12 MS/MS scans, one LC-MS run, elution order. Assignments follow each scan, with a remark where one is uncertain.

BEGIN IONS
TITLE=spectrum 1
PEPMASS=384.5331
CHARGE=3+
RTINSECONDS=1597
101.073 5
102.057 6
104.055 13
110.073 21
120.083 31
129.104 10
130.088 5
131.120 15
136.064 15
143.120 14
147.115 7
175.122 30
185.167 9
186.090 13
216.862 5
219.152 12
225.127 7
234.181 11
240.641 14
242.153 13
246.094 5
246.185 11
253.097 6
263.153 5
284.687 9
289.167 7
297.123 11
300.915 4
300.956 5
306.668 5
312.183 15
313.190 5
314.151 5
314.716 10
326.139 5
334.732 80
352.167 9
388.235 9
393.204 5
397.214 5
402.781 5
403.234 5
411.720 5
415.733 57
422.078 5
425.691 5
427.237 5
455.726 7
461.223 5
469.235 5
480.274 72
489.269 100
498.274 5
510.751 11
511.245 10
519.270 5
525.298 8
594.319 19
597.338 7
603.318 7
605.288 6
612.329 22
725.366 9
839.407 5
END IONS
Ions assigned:
m/z 175.12: y1+ +R
m/z 312.18: y2+ +H
m/z 480.27: y4+ +PA
m/z 240.64: y4++
m/z 594.32: y5+ +N
m/z 725.37: y6+ +M
m/z 839.41: y7+ +N
m/z 455.73: y8++ +A
m/z 242.15: b2+ +IQ
m/z 313.19: b3+ +A
m/z 427.24: b4+ +N
m/z 511.25: y9-NH3++
m/z 225.13: b2-NH3+
m/z 314.15: QAN internal
m/z 101.07: imm Q
m/z 104.06: imm M
m/z 110.07: imm H
Ranking:
- IQANMNPAHR | 90%

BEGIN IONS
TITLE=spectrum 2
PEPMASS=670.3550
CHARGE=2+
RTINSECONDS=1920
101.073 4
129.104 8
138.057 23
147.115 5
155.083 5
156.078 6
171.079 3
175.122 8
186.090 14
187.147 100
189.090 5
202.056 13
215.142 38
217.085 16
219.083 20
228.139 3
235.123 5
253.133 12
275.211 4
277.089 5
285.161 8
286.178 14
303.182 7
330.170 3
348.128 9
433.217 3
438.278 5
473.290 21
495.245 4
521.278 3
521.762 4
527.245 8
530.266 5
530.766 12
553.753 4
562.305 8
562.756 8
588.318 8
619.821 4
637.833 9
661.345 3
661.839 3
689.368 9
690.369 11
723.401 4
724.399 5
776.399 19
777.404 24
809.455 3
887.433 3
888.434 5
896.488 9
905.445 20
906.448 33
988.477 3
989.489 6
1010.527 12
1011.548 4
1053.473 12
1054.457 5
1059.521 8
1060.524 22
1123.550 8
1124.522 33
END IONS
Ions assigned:
m/z 147.12: y1+ +K
m/z 275.21: y2+ +K
m/z 438.28: y3+ +Y
m/z 809.46: y6+ +EEI
m/z 896.49: y7+ +S
m/z 1010.53: y8+ +N
m/z 562.31: y9++ +L
m/z 619.82: y10++ +D
m/z 217.09: b2+ +TD
m/z 330.17: b3+ +L
m/z 129.10: y1-H2O+
m/z 189.09: a2+
m/z 661.35: prec-H2O++
m/z 661.84: prec-NH3++
Ranking:
- TDLNSEEIYKK | 90%
Apparently also in the isolation window: TIAM(ox)ESTDGLQR (2+, m/z 669.33): y1+ 175.12, b2+ 215.14, b3+ 286.18, y2+ 303.18, b4+ 433.22, y4+ 473.29, y5+ 588.32, y6+ 689.37, y7+ 776.40, y8+ 905.45

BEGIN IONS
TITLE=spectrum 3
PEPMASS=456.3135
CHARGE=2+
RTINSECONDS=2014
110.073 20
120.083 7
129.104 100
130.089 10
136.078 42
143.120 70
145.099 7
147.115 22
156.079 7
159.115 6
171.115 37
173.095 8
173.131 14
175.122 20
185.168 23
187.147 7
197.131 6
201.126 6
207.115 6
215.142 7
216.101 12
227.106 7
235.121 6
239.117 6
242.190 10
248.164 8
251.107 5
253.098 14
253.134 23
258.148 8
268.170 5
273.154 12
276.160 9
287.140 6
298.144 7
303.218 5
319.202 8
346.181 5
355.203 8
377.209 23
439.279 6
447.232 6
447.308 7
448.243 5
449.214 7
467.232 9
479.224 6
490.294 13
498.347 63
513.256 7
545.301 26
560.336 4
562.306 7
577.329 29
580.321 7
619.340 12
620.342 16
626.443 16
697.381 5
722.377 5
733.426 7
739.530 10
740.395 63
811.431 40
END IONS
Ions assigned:
m/z 175.12: y1+ +R
m/z 498.35: y4+ +PII
m/z 626.44: y5+ +K
m/z 739.53: y6+ +L
m/z 173.10: b2+ +AT
m/z 268.17: b3-H2O+
m/z 145.10: a2+
m/z 447.31: prec-H2O++
Ranking:
- ATLKPIIR | 90%

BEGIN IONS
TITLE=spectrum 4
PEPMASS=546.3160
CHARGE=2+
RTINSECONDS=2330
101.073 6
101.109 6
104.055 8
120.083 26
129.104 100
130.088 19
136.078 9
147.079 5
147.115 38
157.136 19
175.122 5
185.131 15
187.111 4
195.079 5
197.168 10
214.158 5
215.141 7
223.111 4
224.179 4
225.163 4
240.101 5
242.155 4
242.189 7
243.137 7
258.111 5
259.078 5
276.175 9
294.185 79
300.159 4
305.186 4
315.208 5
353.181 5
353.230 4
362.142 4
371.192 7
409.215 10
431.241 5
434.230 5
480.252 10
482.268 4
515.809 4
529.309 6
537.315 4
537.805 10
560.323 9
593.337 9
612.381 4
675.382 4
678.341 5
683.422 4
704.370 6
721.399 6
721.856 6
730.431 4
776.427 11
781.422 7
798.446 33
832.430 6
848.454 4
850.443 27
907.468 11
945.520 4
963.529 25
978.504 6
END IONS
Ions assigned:
m/z 147.12: y1+ +K
m/z 294.19: y2+ +F
m/z 409.22: y3+ +D
m/z 480.25: y4+ +A
m/z 593.34: y5+ +L
m/z 721.40: y6+ +Q
m/z 850.44: y7+ +E
m/z 963.53: y8+ +L
m/z 482.27: y8++
m/z 242.19: b2+ +KL
m/z 612.38: b5+ +EQL
m/z 683.42: b6+ +A
m/z 798.45: b7+ +D
m/z 945.52: b8+ +F
m/z 129.10: y1-H2O+
m/z 130.09: y1-NH3+
m/z 276.18: y2-H2O+
m/z 704.37: y6-NH3+
m/z 832.43: y7-H2O+
m/z 224.18: b2-H2O+
m/z 225.16: b2-NH3+
m/z 781.42: b7-NH3+
m/z 101.11: a1+
m/z 537.32: prec-H2O++
m/z 537.81: prec-NH3++
m/z 157.14: LA-CO internal
m/z 185.13: LA internal
m/z 214.16: QL-CO internal
m/z 215.14: LE-CO internal
m/z 240.10: EQ-H2O internal
m/z 242.16: QL internal
m/z 243.14: LE internal
m/z 258.11: EQ internal
m/z 300.16: LAD internal
m/z 101.07: imm Q
m/z 120.08: imm F
Ranking:
- KLEQLADFK | 99%

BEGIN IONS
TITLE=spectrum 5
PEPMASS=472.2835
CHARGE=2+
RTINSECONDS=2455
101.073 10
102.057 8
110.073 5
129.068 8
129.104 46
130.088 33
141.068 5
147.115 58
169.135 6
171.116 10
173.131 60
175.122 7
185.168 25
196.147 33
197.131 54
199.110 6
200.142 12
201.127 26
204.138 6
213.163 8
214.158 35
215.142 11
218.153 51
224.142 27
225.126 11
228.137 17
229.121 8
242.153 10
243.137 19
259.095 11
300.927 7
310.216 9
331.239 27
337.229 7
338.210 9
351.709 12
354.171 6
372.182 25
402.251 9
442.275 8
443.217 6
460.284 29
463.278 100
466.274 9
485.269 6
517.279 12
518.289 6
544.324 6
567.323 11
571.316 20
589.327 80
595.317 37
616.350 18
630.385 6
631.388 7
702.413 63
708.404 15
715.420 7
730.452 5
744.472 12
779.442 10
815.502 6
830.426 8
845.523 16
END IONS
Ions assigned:
m/z 147.12: y1+ +K
m/z 218.15: y2+ +A
m/z 331.24: y3+ +I
m/z 460.28: y4+ +E
m/z 589.33: y5+ +E
m/z 702.41: y6+ +I
m/z 351.71: y6++
m/z 815.50: y7+ +L
m/z 242.15: b2+ +QL
m/z 129.10: y1-H2O+
m/z 130.09: y1-NH3+
m/z 200.14: y2-H2O+
m/z 201.13: y2-NH3+
m/z 442.28: y4-H2O+
m/z 571.32: y5-H2O+
m/z 224.14: b2-H2O+
m/z 225.13: b2-NH3+
m/z 337.23: b3-H2O+
m/z 338.21: b3-NH3+
m/z 466.27: b4-H2O+
m/z 595.32: b5-H2O+
m/z 708.40: b6-H2O+
m/z 779.44: b7-H2O+
m/z 101.07: a1+
m/z 214.16: a2+
m/z 463.28: prec-H2O++
m/z 215.14: IE-CO internal
m/z 243.14: IE internal
m/z 259.10: EE internal
m/z 354.17: IEE-H2O internal
m/z 372.18: IEE internal
m/z 443.22: EEIA internal
m/z 485.27: LIEE internal
m/z 102.06: imm E
Ranking:
- QLIEEIAK | 99%

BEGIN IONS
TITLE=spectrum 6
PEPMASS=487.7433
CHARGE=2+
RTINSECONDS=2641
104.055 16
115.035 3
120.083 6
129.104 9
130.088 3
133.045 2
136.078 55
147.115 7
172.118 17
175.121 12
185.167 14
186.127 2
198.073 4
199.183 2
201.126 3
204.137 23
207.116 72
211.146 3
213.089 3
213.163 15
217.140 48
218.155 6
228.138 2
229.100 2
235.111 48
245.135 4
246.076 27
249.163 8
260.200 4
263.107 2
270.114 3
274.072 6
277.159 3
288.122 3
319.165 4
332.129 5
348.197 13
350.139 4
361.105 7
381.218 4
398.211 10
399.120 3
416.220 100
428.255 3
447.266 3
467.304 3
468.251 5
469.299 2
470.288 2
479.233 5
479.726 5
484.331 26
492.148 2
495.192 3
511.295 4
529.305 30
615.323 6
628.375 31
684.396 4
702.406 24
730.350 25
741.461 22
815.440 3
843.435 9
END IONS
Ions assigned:
m/z 147.12: y1+ +K
m/z 218.16: y2+ +A
m/z 381.22: y3+ +Y
m/z 468.25: y4+ +S
m/z 615.32: y5+ +F
m/z 730.35: y6+ +D
m/z 843.44: y7+ +I
m/z 245.14: b2+ +MI
m/z 129.10: y1-H2O+
m/z 130.09: y1-NH3+
m/z 201.13: y2-NH3+
m/z 217.14: a2+
m/z 479.23: prec-NH3++
m/z 332.13: DFS-H2O internal
m/z 350.14: DFS internal
m/z 104.06: imm M
m/z 120.08: imm F
m/z 136.08: imm Y
Ranking:
- MIDFSYAK | 99%
Apparently also in the isolation window: AYIVIPDGK (2+, m/z 488.29): y2+ 204.14, b2+ 235.11, y3+ 319.17, b3+ 348.20, y4+ 416.22, b4+ 447.27, y5+ 529.31, y6+ 628.38, y7+ 741.46

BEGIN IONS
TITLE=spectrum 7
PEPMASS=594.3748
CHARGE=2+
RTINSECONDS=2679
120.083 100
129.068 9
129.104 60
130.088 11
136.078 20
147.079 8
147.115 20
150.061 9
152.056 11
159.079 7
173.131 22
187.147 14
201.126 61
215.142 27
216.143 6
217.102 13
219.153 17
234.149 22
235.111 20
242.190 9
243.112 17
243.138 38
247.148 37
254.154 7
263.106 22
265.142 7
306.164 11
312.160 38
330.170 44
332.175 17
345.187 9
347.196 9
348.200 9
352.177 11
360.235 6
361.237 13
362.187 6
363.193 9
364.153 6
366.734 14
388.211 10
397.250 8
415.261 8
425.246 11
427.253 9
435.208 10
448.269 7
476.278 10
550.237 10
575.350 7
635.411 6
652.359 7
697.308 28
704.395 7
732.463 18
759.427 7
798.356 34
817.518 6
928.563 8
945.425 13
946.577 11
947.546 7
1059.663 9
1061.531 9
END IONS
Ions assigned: -
Ranking: no reliable match

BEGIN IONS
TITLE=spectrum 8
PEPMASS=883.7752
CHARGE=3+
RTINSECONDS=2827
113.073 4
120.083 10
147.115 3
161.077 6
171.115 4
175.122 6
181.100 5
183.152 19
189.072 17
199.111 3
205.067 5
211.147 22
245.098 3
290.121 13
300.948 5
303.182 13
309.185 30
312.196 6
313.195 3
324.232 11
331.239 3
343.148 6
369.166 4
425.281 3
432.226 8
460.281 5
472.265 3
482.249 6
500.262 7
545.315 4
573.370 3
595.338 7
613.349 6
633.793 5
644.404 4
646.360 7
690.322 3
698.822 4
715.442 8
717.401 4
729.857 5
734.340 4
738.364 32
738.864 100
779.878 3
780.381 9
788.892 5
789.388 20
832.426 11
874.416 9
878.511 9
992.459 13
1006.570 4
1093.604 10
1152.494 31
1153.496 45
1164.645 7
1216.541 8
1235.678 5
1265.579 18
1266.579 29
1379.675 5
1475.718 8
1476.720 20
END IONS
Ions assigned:
m/z 147.12: y1+ +K
m/z 331.24: y3+ +AL
m/z 460.28: y4+ +E
m/z 573.37: y5+ +I
m/z 644.40: y6+ +A
m/z 715.44: y7+ +A
m/z 878.51: y8+ +Y
m/z 1006.57: y9+ +Q
m/z 1093.60: y10+ +S
m/z 1164.65: y11+ +A
m/z 1235.68: y12+ +A
m/z 717.40: y14++ +PT
m/z 205.07: b2+ +GM(ox)
m/z 690.32: b7+
m/z 1216.54: b12+
m/z 698.82: b14-H2O++
m/z 734.34: b15-H2O++
Ranking:
- GM(ox)IDVASHSTSNPTAASQYAAIEALK | 90%

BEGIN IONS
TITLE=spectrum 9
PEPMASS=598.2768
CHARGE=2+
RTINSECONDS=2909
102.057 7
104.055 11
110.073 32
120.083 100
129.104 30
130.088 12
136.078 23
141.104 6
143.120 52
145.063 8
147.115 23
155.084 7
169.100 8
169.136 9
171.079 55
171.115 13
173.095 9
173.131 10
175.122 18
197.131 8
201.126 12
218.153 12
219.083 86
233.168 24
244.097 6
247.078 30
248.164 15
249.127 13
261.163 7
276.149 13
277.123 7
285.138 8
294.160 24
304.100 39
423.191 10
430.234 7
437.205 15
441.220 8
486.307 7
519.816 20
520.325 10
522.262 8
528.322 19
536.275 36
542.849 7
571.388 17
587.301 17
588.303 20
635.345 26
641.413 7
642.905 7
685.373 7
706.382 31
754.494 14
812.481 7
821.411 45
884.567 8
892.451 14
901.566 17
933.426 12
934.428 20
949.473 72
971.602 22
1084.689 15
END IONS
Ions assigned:
m/z 175.12: y1+ +R
m/z 437.21: y3+ +MM
m/z 536.28: y4+ +V
m/z 635.35: y5+ +V
m/z 706.38: y6+ +A
m/z 821.41: y7+ +D
m/z 892.45: y8+ +A
m/z 949.47: y9+ +G
m/z 247.08: b2+ +DM
m/z 304.10: b3+ +G
m/z 219.08: a2+
m/z 244.10: GAD internal
m/z 104.06: imm M
Ranking:
- DMGADAVVMMR | 99%
Apparently also in the isolation window: GVHFILPNGIK (2+, m/z 597.86): y1+ 147.12, b3+ 294.16, y5+ 528.32, y7+ 754.49, y8+ 901.57

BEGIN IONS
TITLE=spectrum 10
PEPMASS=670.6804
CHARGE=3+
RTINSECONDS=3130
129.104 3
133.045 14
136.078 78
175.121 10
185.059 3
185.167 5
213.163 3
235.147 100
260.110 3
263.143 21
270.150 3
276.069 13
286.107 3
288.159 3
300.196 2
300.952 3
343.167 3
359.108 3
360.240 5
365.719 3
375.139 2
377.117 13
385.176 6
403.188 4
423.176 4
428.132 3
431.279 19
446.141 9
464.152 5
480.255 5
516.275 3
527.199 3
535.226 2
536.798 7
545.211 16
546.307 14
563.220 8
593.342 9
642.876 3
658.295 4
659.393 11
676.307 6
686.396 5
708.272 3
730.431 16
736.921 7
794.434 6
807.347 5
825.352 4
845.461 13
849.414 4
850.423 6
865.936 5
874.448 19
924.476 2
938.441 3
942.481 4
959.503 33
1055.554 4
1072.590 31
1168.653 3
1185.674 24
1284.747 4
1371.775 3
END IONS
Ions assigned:
m/z 175.12: y1+ +R
m/z 360.24: y3+ +GK
m/z 431.28: y4+ +A
m/z 546.31: y5+ +D
m/z 659.39: y6+ +L
m/z 730.43: y7+ +A
m/z 365.72: y7++
m/z 845.46: y8+ +D
m/z 959.50: y9+ +N
m/z 480.26: y9++
m/z 1072.59: y10+ +L
m/z 536.80: y10++
m/z 1185.67: y11+ +I
m/z 593.34: y11++
m/z 1284.75: y12+ +V
m/z 642.88: y12++
m/z 1371.78: y13+ +S
m/z 686.40: y13++
m/z 736.92: y14++ +T
m/z 794.43: y15++ +D
m/z 874.45: y16++ +C(cam)
m/z 263.14: b2+ +YV
m/z 423.18: b3+ +C(cam)
m/z 825.35: b7+
m/z 938.44: b8+ +I
m/z 942.48: y9-NH3+
m/z 1055.55: y10-NH3+
m/z 1168.65: y11-NH3+
m/z 865.94: y16-NH3++
m/z 708.27: b6-H2O+
m/z 807.35: b7-H2O+
m/z 235.15: a2+
m/z 185.17: VI-CO internal
m/z 213.16: VI internal
m/z 260.11: VC(cam) internal
m/z 270.15: TSV-H2O internal
m/z 276.07: C(cam)D internal
m/z 288.16: TSV internal
m/z 300.20: SVI internal
m/z 343.17: LND internal
m/z 359.11: C(cam)DT-H2O internal
m/z 375.14: VC(cam)D internal
m/z 377.12: C(cam)DT internal
m/z 403.19: DTSV internal
m/z 464.15: C(cam)DTS internal
m/z 133.05: imm C(cam)
m/z 136.08: imm Y
Ranking:
- YVC(cam)DTSVILNDALDAGKR | 99%

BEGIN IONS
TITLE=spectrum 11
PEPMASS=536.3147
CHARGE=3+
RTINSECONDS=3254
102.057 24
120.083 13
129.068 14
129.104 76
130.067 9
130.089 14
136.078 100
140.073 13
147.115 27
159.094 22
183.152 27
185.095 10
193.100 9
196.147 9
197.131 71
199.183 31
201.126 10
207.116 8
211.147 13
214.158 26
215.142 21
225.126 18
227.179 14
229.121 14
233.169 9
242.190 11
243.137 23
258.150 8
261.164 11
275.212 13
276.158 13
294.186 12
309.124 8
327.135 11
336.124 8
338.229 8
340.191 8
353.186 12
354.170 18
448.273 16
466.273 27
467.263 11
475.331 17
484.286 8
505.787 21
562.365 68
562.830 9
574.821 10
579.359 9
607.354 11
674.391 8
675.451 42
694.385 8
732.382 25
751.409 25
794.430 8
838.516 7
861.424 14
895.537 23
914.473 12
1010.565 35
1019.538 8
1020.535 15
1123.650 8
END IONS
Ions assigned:
m/z 147.12: y1+ +K
m/z 275.21: y2+ +K
m/z 475.33: y4+ +SL
m/z 562.37: y5+ +S
m/z 675.45: y6+ +L
m/z 338.23: y6++
m/z 838.52: y7+ +Y
m/z 895.54: y8+ +G
m/z 448.27: y8++
m/z 1010.57: y9+ +D
m/z 505.79: y9++
m/z 1123.65: y10+ +I
m/z 484.29: b4+
m/z 129.10: y1-H2O+
m/z 130.09: y1-NH3+
m/z 674.39: y12-H2O++
m/z 225.13: b2-NH3+
m/z 353.19: b3-H2O+
m/z 354.17: b3-NH3+
m/z 466.27: b4-H2O+
m/z 579.36: b5-H2O+
m/z 694.39: b6-H2O+
m/z 751.41: b7-H2O+
m/z 914.47: b8-H2O+
m/z 214.16: a2+
m/z 199.18: LI-CO internal
m/z 201.13: LS internal
m/z 215.14: IE-CO internal
m/z 227.18: LI internal
m/z 229.12: ID internal
m/z 242.19: LK internal
m/z 243.14: IE internal
m/z 336.12: DGY internal
m/z 102.06: imm E
m/z 136.08: imm Y
Ranking:
- QIELIDGYLSSLKK | 99%

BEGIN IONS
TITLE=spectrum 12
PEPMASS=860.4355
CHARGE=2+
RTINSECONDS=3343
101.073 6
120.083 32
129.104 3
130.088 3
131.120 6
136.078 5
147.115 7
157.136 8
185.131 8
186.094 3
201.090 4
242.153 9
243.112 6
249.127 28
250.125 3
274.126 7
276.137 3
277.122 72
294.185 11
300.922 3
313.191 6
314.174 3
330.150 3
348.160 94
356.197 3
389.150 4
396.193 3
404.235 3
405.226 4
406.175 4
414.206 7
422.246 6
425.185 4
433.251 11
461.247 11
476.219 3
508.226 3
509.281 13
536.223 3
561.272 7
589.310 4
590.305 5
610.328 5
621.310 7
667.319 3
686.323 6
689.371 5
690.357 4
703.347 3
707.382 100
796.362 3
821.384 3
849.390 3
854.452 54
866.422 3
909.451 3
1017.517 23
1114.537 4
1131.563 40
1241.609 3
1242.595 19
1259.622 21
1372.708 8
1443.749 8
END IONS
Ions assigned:
m/z 147.12: y1+ +K
m/z 294.19: y2+ +F
m/z 422.25: y3+ +Q
m/z 509.28: y4+ +S
m/z 610.33: y5+ +T
m/z 707.38: y6+ +P
m/z 854.45: y7+ +F
m/z 1017.52: y8+ +Y
m/z 1131.56: y9+ +N
m/z 1259.62: y10+ +Q
m/z 1372.71: y11+ +L
m/z 1443.75: y12+ +A
m/z 277.12: b2+ +FE
m/z 348.16: b3+ +A
m/z 461.25: b4+ +L
m/z 589.31: b5+ +Q
m/z 703.35: b6+ +N
m/z 866.42: b7+ +Y
m/z 129.10: y1-H2O+
m/z 130.09: y1-NH3+
m/z 404.24: y3-H2O+
m/z 689.37: y6-H2O+
m/z 690.36: y6-NH3+
m/z 1114.54: y9-NH3+
m/z 1241.61: y10-H2O+
m/z 1242.60: y10-NH3+
m/z 621.31: y10-H2O++
m/z 330.15: b3-H2O+
m/z 686.32: b6-NH3+
m/z 849.39: b7-NH3+
m/z 249.13: a2+
m/z 433.25: a4+
m/z 157.14: AL-CO internal
m/z 185.13: AL internal
m/z 201.09: EA internal
m/z 242.15: LQ internal
m/z 243.11: QN internal
m/z 276.14: QF internal
m/z 313.19: ALQ internal
m/z 314.17: EAL internal
m/z 356.20: LQN internal
m/z 406.18: QNY internal
m/z 414.21: PTSQ internal
m/z 425.19: NYF internal
m/z 561.27: PTSQF internal
m/z 101.07: imm Q
m/z 120.08: imm F
m/z 136.08: imm Y
Ranking:
- FEALQNYFPTSQFK | 99%

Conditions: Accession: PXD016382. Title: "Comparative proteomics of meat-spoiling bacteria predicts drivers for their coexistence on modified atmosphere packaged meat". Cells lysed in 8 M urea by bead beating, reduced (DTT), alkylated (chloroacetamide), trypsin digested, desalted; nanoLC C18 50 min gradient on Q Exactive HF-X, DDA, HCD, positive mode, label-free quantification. Experimental condition: material: bacterial cells; medium: meat simulation medium; time: exponential growth phase. Protein cleavage by trypsin. Measured on Q Exactive HF-X (HCD).